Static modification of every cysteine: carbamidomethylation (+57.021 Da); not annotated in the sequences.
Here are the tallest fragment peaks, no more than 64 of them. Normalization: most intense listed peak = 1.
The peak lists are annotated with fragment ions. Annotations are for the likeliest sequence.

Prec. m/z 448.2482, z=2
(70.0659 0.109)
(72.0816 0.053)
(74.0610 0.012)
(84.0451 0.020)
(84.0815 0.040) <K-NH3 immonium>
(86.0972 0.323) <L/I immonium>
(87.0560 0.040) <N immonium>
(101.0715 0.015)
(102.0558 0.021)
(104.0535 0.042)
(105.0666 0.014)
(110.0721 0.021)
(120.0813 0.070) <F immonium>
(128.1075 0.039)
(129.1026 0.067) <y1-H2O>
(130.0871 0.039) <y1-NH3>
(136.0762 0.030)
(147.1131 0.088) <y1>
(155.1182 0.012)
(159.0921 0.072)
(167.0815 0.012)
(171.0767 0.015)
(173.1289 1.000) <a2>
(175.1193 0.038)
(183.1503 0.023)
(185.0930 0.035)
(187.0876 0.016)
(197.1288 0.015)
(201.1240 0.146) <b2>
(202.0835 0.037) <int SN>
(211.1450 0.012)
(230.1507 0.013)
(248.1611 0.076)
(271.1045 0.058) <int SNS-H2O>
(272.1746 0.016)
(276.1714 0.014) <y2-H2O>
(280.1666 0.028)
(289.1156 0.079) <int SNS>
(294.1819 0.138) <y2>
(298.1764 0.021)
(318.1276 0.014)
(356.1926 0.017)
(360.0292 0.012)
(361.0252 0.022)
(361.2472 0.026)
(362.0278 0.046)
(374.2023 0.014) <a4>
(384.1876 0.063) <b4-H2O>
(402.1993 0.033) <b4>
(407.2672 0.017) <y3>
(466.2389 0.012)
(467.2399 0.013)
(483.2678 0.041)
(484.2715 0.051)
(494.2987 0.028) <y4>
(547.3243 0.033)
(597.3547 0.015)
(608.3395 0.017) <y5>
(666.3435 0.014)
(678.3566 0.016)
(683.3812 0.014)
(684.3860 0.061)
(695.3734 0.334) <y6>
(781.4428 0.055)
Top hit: SISNSLFK (secure)
Modified residues: none
Formula: C40H66N10O13
Monoisotopic mass: 894.4811 Da
Explained intensity: 68%
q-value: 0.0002
Protein match: threonine--tRNA ligase (SMACR_03505, A0A8S8ZFC1)
Precursor neutral mass: 894.482 Da
Order not fixed by the main ion series: S1-I2

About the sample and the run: Organism(s): Sordaria macrospora. Sample conditions: material: mycelium; medium: Sordaria Westergaard's medium with 50 nM biotin and 40 mg/L arginine; time: 4 days growth; treatment: biotin boost 10 µM, 30 min; extract: biotin affinity purification (Strep-Tactin). Digest: trypsin. What were the spectra measured on? Q Exactive HF. Charge deconvolution was applied to those fragments whose charge was readable.